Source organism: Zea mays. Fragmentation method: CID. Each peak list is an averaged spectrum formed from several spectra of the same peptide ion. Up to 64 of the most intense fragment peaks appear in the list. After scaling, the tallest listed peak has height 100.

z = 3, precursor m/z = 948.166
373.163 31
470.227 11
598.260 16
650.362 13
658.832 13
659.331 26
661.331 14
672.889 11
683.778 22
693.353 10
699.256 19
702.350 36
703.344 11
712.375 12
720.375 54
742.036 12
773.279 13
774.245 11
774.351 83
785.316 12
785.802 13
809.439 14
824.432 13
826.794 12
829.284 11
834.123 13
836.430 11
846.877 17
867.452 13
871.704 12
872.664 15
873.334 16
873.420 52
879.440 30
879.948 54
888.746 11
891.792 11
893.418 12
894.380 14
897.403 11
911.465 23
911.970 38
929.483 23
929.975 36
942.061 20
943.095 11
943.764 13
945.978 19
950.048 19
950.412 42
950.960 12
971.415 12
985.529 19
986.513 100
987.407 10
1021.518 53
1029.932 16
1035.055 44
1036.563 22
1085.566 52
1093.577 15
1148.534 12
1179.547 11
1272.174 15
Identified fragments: 986.513 -> y_9, 774.351 -> y_7, 879.948 -> b_18^2 13C, 720.375 -> y_14^2, 1021.518 -> b_10, 1085.566 -> y_10, 873.420 -> y_8, 1035.055 -> b_21^2, 911.970 -> y_18^2 13C, 702.350 -> b_14^2, 373.163 -> b_4, 879.440 -> b_18^2, 659.331 -> y_6, 911.465 -> y_18^2, 985.529 -> b_20^2, 658.832 -> b_13^2, 470.227 -> b_5, 693.353 -> b_14-H2O^2
Rank 1: ATEAPPKPTQPPTSPSGIVLVDPSEAQK (prob. 0.90)
Formula: C125H204N32O43 | Explained intensity: 51%